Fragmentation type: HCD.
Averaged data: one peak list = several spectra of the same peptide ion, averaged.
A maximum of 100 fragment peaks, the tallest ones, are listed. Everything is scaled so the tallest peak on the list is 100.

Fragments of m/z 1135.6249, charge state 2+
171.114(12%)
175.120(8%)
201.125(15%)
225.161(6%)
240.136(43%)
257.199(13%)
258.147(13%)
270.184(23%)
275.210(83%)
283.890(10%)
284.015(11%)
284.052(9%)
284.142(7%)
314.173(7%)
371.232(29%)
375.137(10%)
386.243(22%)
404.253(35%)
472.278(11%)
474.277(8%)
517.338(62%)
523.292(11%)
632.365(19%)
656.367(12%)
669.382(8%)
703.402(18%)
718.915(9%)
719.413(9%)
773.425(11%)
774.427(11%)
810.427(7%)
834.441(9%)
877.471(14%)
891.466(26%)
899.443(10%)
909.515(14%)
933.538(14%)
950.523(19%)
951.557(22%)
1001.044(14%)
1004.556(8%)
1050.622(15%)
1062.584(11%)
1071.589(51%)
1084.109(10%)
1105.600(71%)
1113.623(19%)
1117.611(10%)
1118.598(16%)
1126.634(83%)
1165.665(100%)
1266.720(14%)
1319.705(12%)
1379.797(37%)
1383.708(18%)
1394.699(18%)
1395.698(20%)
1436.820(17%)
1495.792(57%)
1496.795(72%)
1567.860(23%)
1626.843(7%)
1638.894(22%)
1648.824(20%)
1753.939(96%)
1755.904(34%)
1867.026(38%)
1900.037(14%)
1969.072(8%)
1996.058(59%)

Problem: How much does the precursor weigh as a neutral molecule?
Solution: With 1.00728 as the proton mass, (m/z − 1.00728) × 2 = 2269.235 Da.

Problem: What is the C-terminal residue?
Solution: The residue is lysine (K).

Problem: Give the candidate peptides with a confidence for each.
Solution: GLVTPVLRDVDTLGMADIEKK
Conf.: high

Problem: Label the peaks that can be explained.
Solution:
ion	m/z
y2	275.210
y3	404.253
y4	517.338
y5	632.365
y6	703.402
y7	834.441
y8	891.466
y9	1004.556
y10	1105.600
y12	1319.705
y17	1900.037
y17²⁺	950.523
y18²⁺	1001.044
b2	171.114
b3	270.184
b4	371.232
b9	951.557
b11	1165.665
b12	1266.720
b13	1379.797
b14	1436.820
b14²⁺	718.915
b15	1567.860
b16	1638.894
b17	1753.939
b17²⁺	877.471
b18	1867.026
b19	1996.058
b20²⁺	1062.584
y2-H2O	257.199
y3-H2O	386.243
precursor-H2O²⁺	1126.634
int(VT)	201.125
int(EK-H2O)	240.136
int(EK)	258.147
int(GMAD)	375.137
b14²⁺ isotope	719.413

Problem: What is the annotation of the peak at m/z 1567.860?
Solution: The identity of the m/z 1567.860 peak is b15: the first 15 residues (GLVTPVLRDVDTLGM), charge 1+.

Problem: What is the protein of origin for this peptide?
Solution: Dihydrolipoyllysine-residue succinyltransferase component of 2-oxoglutarate dehydrogenase complex (sucB, P0AFG6), residues 278 to 298.